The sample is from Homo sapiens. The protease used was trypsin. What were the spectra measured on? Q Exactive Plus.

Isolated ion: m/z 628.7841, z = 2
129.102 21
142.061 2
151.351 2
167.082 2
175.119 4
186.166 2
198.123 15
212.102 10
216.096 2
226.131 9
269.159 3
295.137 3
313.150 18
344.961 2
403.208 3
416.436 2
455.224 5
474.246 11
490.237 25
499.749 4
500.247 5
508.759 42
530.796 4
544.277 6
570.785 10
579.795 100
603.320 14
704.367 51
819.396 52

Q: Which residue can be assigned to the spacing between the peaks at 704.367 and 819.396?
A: A residue mass of 115.027, that of aspartate (D), matches the observed gap of 115.029.

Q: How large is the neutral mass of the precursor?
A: By the relation M = (m/z − 1.00728) × 2, M is 1255.554 Da.

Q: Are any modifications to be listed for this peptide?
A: Yes, report phosphorylation on S3.

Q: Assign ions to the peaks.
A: 175.119 [y1]; 212.102 [b3-H3PO4]; 403.208 [y3]; 455.224 [b5-H3PO4]; 474.246 [y8++]; 490.237 [y4]; 508.759 [y9-H3PO4++]; 544.277 [y10-H3PO4++]; 579.795 [precursor-H3PO4++]; 603.320 [y5]; 704.367 [y6]; 819.396 [y7]

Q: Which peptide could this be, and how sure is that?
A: AAS[Phospho]KDTISNNR 99%